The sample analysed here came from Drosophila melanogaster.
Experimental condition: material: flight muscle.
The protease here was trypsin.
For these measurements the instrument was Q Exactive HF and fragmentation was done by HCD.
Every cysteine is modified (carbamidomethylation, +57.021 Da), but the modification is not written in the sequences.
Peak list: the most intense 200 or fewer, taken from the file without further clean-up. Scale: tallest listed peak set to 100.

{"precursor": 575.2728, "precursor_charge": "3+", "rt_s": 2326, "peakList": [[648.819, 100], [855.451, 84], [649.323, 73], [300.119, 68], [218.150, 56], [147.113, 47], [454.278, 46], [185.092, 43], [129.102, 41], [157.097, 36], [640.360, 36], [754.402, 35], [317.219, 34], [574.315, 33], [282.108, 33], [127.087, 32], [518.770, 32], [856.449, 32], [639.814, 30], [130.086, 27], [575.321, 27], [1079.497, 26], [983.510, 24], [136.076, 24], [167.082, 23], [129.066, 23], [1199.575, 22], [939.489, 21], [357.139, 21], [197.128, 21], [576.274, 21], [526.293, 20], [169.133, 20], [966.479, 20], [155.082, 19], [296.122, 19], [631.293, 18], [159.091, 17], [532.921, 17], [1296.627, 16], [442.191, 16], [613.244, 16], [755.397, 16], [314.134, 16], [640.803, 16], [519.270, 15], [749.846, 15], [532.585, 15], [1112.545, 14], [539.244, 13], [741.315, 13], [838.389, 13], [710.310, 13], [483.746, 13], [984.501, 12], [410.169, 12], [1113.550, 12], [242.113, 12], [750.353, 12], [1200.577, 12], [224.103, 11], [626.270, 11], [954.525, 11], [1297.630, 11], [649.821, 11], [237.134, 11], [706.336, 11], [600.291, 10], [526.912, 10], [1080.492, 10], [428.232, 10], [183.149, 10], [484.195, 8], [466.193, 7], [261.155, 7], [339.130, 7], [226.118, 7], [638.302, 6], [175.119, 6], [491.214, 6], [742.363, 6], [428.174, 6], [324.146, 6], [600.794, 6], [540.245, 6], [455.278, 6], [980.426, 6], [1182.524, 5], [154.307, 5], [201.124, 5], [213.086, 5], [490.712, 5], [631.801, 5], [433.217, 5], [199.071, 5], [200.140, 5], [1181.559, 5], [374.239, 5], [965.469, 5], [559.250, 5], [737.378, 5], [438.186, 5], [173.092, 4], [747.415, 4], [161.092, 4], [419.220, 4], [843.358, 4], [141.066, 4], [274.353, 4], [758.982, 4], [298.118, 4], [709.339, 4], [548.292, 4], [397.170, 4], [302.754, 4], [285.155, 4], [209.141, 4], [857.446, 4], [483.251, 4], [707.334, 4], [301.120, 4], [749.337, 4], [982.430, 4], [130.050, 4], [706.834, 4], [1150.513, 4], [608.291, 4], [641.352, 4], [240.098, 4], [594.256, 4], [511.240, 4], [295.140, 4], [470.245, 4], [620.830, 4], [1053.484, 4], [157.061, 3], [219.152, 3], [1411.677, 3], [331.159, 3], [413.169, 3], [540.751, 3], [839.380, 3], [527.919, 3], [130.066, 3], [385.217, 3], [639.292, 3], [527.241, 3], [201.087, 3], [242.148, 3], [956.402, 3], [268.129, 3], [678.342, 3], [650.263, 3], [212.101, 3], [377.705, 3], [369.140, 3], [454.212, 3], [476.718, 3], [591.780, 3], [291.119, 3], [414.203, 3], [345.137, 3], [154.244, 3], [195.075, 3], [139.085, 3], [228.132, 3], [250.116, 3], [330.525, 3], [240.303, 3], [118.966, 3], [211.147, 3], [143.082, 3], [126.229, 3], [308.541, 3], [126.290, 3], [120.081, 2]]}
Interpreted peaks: 147.113 y(1), 218.150 y(2), 317.219 y(3), 454.278 y(4), 640.360 y(5), 754.402 y(6), 377.705 y(6) 2+, 855.451 y(7), 428.232 y(7) 2+, 983.510 y(8), 1112.545 y(9), 1199.575 y(10), 600.291 y(10) 2+, 1296.627 y(11), 648.819 y(11) 2+, 1411.677 y(12), 706.336 y(12) 2+, 749.846 y(13) 2+, 532.585 y(14) 3+, 129.066 b(2), 226.118 b(3), 428.174 b(5), 741.315 b(8), 129.102 y(1)-H2O, 130.086 y(1)-NH3, 200.140 y(2)-H2O, 201.124 y(2)-NH3, 737.378 y(6)-NH3, 419.220 y(7)-H2O 2+, 966.479 y(8)-NH3, 483.251 y(8)-H2O 2+, 483.746 y(8)-NH3 2+, 1181.559 y(10)-H2O, 591.780 y(10)-NH3 2+, 639.814 y(11)-H2O 2+, 295.140 b(4)-H2O, 410.169 b(5)-H2O, 594.256 b(7)-H2O, 127.087 int(GP-CO), 155.082 int(GP), 157.097 int(PS-CO), 167.082 int(PS-H2O), 185.092 int(PS), 209.141 int(HV-CO), 213.086 int(DP), 224.103 int(GPS-H2O), 237.134 int(HV), 242.113 int(GPS), 282.108 int(PSD-H2O), 296.122 int(PSE-H2O), 300.119 int(PSD), 314.134 int(PSE), 324.146 int(WH), 357.139 int(GPSD), 397.170 int(PSDP), 438.186 int(NWH), 442.191 int(PSEQ), 613.244 int(PSDPSE), 159.091 immonium W, 219.152 y(2) isotope, 301.120 int(PSD) isotope, 455.278 y(4) isotope, 532.921 y(14) 3+ isotope, 600.794 y(10) 2+ isotope, 649.323 y(11) 2+ isotope, 649.821 y(11) 2+ 2nd isotope, 706.834 y(12) 2+ isotope, 707.334 y(12) 2+ 2nd isotope, 750.353 y(13) 2+ isotope, 856.449 y(7) isotope, 857.446 y(7) 2nd isotope, 1113.550 y(9) isotope, 1200.577 y(10) isotope, 1297.630 y(11) isotope
Possible sequences:
- AGPSDPSEQTNWHVAK, probability 99%
Calculated mass: 1722.7962 Da
Protein: Bent, isoform F (bt, D1YSG0)
Species: Drosophila melanogaster